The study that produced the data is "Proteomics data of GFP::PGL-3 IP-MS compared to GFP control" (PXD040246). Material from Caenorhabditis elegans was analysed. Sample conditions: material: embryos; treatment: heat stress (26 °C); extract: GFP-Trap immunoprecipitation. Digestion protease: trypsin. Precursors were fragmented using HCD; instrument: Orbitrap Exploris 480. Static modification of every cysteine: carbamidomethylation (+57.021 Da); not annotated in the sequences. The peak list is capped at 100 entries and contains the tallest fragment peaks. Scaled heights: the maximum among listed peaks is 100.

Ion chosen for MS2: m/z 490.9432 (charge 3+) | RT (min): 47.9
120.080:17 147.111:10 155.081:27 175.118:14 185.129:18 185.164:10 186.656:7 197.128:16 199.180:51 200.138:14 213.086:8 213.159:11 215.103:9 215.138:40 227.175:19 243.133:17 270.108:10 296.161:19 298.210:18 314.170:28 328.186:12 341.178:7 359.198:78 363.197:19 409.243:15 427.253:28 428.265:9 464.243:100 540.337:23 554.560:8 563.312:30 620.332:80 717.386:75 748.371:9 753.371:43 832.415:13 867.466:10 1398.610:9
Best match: EIALLVDPGVTSTR (confidence 99%)
Elemental formula: C64H111N17O22
Calculated mass: 1469.8090 Da
Precursor error: -0.8 ppm
Explained intensity: 83%
Backbone bonds with an ion: 11 of 13
Protein: Puromycin-sensitive aminopeptidase (pam-1, Q4TT88)
Protein's organism: Caenorhabditis elegans
Precursor neutral mass: 1469.808 Da
Order not fixed by the main ion series: E1-I2, S12-T13
Matched peaks: 175.118 y1 | 363.197 y3 | 464.243 y4 | 563.312 y5 | 620.332 y6 | 717.386 y7 | 359.198 y7(2+) | 832.415 y8 | 243.133 b2 | 314.170 b3 | 427.253 b4 | 540.337 b5 | 296.161 b3-H2O | 409.243 b4-H2O | 215.138 a2 | 155.081 internal PG | 185.129 internal IA | 185.164 internal LV-CO | 199.180 internal LL-CO | 213.086 internal DP | 213.159 internal LV | 215.103 internal VD | 227.175 internal LL | 270.108 internal DPG | 298.210 internal IAL | 328.186 internal LVD